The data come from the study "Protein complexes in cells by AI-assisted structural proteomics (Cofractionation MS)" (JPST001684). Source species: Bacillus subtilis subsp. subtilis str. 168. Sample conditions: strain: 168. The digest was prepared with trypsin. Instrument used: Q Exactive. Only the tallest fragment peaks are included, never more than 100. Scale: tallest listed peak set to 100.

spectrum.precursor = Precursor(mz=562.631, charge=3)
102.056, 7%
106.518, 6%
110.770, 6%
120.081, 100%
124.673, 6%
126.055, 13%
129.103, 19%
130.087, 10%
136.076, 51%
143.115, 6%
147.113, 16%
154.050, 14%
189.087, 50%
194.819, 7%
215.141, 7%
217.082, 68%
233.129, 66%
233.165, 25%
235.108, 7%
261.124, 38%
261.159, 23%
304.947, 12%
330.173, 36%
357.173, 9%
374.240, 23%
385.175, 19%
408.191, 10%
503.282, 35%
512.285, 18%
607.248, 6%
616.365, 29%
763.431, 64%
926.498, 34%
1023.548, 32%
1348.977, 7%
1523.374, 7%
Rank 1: SELFSVPYFIENLK (almost certain)
Monoisotopic mass: 1684.8712 Da
Cleavages seen: 8 of 13
Protein match: Uncharacterized protein YvfG (yvfG, P71066)
Taxon: Bacillus subtilis
Assignments: y1 (147.113), y3 (374.240), y4 (503.282), y5 (616.365), y6 (763.431), y7 (926.498), y8 (1023.548), y8 2+ (512.285), b2 (217.082), y1-H2O (129.103), y1-NH3 (130.087), a2 (189.087), int. PY-CO (233.129), int. LF-CO (233.165), int. FS (235.108), int. PY (261.124), int. LF (261.159), int. PYF (408.191), immonium E (102.056), immonium F (120.081), immonium Y (136.076)